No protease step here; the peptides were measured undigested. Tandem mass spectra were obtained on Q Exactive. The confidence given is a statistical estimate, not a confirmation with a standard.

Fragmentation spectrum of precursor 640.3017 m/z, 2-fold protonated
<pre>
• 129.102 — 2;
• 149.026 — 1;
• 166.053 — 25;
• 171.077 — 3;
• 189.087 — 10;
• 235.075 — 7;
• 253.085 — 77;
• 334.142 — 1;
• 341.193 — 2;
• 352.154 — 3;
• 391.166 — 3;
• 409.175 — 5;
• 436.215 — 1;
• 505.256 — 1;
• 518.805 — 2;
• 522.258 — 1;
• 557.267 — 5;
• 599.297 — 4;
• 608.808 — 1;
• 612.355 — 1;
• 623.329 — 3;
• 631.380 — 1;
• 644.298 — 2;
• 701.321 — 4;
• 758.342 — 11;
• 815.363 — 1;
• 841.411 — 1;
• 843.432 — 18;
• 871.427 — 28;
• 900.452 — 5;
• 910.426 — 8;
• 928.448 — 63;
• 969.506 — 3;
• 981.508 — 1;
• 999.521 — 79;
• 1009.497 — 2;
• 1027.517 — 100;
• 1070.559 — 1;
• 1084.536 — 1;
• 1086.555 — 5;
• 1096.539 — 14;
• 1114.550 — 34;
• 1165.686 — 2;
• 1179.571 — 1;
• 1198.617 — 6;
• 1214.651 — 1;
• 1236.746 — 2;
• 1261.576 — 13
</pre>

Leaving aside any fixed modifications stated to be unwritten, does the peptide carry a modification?
Yes, modified as follows: oxidation on M13.

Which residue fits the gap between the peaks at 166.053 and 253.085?
Between the peaks lies a gap of 87.032, matching serine (S), for which the residue mass is 87.032.

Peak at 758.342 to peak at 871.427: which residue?
Between the peaks lies a gap of 113.085, matching leucine or isoleucine (L/I), for which the residue mass is 113.084.

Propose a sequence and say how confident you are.
SPRSESGGLGVSM[Oxidation] (prob. 99%)

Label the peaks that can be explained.
y1 166.053
y2-CH4SO 189.087
y2-H2O 235.075
y2 253.085
y3-H2O 334.142
b3 341.193
y3 352.154
y4-H2O 391.166
y4 409.175
b9++ 436.215
b11-H2O++ 505.256
y5 522.258
b5 557.267
b6 644.298
b7 701.321
b8 758.342
a9 843.432
b9 871.427
a10 900.452
b10 928.448
a11 999.521
b11-H2O 1009.497
b11 1027.517
a12 1086.555
b12-H2O 1096.539
b12 1114.550